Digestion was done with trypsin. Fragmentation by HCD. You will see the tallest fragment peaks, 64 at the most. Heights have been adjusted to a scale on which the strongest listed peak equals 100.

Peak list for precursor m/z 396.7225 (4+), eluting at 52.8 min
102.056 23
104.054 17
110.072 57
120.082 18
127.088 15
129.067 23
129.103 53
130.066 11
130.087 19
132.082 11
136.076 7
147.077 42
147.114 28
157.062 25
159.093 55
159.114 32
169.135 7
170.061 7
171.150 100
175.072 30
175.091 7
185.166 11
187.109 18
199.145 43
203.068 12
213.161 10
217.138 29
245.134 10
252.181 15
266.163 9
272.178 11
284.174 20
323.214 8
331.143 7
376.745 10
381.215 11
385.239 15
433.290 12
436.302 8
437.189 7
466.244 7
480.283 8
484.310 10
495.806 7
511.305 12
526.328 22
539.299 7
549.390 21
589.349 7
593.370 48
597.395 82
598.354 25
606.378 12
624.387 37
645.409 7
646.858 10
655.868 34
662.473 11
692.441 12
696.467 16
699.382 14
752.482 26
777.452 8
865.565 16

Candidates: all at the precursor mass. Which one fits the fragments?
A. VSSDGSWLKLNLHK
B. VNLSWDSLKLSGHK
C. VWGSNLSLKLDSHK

Best fit: A
Matched fragment ions of the b and y series: 13 for A, 2 for B and 2 for C.

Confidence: very high, 99%
Labelled peaks: 110.072: Imm-H; 159.093: Imm-W; 129.103: y1-18; 624.387: y5; 655.868: y11(2+); 159.114: a2; 147.114: y1; 752.482: y6; 598.354: y10(2+); 526.328: y8(2+); 284.174: y2; 130.087: y1-17; 187.109: b2; 865.565: y7; 699.382: y12(2+); 433.290: y7(2+); 511.305: y4; 376.745: y6(2+); 646.858: y11-18(2+); 266.163: y2-18; 331.143: internal GSW; 589.349: y10-18(2+)